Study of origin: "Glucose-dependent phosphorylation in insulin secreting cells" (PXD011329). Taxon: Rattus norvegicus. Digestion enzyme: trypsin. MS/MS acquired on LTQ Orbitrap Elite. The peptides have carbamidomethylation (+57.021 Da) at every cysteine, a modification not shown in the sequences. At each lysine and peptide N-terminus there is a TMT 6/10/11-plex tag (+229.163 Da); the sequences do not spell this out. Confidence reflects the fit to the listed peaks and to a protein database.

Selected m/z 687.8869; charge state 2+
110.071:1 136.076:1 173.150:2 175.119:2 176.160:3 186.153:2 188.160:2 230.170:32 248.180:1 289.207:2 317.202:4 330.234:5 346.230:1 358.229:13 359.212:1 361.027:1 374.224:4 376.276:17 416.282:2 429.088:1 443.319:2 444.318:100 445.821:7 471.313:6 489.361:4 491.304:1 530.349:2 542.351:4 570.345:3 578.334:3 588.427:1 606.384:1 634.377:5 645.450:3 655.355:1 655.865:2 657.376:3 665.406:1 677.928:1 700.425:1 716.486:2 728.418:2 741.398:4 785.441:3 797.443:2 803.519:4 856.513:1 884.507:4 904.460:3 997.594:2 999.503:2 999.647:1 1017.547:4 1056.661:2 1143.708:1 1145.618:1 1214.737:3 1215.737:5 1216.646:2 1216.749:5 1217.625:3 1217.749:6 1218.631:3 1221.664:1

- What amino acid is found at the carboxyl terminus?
  Lysine, symbol K.

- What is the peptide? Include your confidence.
  - QIYYSDK, probability 0.99

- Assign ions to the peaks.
  whole tag: 230.17
y1: 376.28
b1: 358.23
b2: 471.31
b3: 634.38
a1: 330.23
y4: 741.40
y6: 1017.55
y5: 904.46
y3: 578.33
a2: 443.32
b6: 999.50
b4: 797.44
a3: 606.38
y2: 491.30
Imm-Y: 136.08

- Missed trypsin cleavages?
  Zero.